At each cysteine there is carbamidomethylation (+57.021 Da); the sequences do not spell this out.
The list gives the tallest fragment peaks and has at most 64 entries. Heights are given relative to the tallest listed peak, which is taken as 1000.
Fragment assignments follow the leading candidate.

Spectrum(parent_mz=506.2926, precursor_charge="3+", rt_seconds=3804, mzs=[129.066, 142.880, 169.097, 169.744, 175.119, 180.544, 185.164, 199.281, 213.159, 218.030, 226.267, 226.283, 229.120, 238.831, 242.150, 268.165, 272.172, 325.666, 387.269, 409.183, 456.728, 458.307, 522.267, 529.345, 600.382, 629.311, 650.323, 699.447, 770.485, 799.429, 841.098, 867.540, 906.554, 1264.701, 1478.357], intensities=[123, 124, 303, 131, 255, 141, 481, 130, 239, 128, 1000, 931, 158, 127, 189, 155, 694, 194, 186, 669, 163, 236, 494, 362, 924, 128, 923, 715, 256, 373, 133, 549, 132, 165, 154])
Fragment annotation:
ion	m/z
y1 +R	175.119
y3 +VL	387.269
y4 +A	458.307
y5 +A	529.345
y6 +A	600.382
y7 +V	699.447
y8 +A	770.485
y9 +P	867.540
b4	409.183
b5 +L	522.267
b6 +Q	650.323
b6++	325.666
int(PA)	169.097
int(VL-CO)	185.164
int(VL)	213.159
int(LQ)	242.150
int(PAV)	268.165
Call: HAAELQPAVAAAVLR (99%)
Mods: none | Calculated monoisotopic mass: 1515.8522 Da | Precursor error: +2.5 ppm | Explained intensity: 59% | Bond coverage: 10 of 14 | From protein: Uncharacterized protein (CHLRE_14g615450v5, A0A2K3CXJ4) | Position in protein: 472-486

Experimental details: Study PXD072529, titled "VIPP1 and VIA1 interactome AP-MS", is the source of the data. Species listed for the study: Synechocystis sp. PCC 6803 and Chlamydomonas reinhardtii. The protein sample was treated with trypsin for digestion. Frag. method: HCD.